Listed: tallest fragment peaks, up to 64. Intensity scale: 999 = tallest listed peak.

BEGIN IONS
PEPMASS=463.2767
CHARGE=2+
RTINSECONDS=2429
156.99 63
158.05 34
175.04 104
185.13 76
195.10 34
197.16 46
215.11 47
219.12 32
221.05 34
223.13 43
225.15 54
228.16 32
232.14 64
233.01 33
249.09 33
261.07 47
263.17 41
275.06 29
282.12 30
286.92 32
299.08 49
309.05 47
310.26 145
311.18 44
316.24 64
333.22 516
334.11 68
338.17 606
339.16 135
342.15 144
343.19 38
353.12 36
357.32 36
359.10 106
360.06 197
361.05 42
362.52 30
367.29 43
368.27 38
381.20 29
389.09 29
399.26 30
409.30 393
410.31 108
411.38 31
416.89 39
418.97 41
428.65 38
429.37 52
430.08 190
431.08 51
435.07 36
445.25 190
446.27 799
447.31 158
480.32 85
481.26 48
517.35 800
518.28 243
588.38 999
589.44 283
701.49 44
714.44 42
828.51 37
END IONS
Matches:
  [Gln->pyro-Glu]-QLIAAITGR 0.99
Theoretical neutral mass: 924.5393 Da; Error: -0.5 ppm; Intensity explained: 69%; Bonds covered: 7 of 8; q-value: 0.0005; Order taken from the database: Q1-L2
Labelled peaks:
* 175.04 = y1
* 232.14 = y2
* 333.22 = y3
* 446.27 = y4
* 517.35 = y5
* 588.38 = y6
* 701.49 = y7
* 225.15 = b2
* 338.17 = b3
* 409.30 = b4
* 480.32 = b5
* 316.24 = y3-NH3
* 429.37 = y4-NH3
* 197.16 = a2
* 310.26 = a3
* 410.31 = b4 isotope
* 447.31 = y4 isotope
* 518.28 = y5 isotope
* 589.44 = y6 isotope

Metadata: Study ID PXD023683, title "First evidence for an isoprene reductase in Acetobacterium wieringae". The proteins had been digested by trypsin. The measurements used Orbitrap Fusion Lumos as the mass spectrometer and HCD for fragmentation. MS2 resolution: low (0.5 m/z tolerance).